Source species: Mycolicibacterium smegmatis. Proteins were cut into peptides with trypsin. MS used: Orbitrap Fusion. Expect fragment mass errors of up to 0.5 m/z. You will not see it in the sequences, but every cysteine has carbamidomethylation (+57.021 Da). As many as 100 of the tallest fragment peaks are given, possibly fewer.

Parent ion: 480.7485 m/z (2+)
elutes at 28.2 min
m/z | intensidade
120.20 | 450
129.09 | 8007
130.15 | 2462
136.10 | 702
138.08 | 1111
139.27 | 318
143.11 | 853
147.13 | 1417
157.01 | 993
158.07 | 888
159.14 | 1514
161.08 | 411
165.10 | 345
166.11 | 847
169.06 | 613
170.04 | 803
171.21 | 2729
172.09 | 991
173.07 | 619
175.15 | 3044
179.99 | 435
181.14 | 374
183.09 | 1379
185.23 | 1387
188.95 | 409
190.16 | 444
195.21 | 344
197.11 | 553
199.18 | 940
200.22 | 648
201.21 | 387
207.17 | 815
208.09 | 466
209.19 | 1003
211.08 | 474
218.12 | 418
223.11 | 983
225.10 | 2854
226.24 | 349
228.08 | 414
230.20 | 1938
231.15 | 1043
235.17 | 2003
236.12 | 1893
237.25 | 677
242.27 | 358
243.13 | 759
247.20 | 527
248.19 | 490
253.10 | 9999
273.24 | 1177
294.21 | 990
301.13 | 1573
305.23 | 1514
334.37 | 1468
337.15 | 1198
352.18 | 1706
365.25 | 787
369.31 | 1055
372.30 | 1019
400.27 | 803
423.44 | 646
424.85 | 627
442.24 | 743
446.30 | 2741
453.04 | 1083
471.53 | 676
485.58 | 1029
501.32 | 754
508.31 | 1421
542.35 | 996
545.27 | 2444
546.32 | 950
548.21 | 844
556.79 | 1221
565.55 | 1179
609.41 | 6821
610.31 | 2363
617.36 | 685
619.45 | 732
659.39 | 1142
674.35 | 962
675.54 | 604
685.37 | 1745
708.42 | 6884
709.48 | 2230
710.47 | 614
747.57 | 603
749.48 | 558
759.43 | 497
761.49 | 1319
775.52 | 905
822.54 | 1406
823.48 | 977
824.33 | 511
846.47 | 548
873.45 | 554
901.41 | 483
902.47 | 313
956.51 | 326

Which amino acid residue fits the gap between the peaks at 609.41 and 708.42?
The difference is 99.01, which corresponds to valine (V), residue mass 99.07.

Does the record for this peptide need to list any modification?
No, none.

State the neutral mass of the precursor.
Take the m/z, subtract 1.00728, multiply what remains by 2, and you get 959.482 Da.

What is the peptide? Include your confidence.
DHVTSVFR (99%)

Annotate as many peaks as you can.
175.15 y1; 508.31 y4; 609.41 y5; 708.42 y6; 253.10 b2; 352.18 b3; 235.17 b2-H2O; 225.10 a2; 305.23 y5^2 or y2-NH3; 120.20 Imm-F; 610.31 y5 iso1; 709.48 y6 iso1

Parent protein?
SnoaL-like domain-containing protein (MSMEG_0683, A0QQA3), residues 95 to 102.

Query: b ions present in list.
b2 and b3.

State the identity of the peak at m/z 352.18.
The peak at m/z 352.18 is assigned to b3, which represents the first 3 residues (DHV), charge 1+.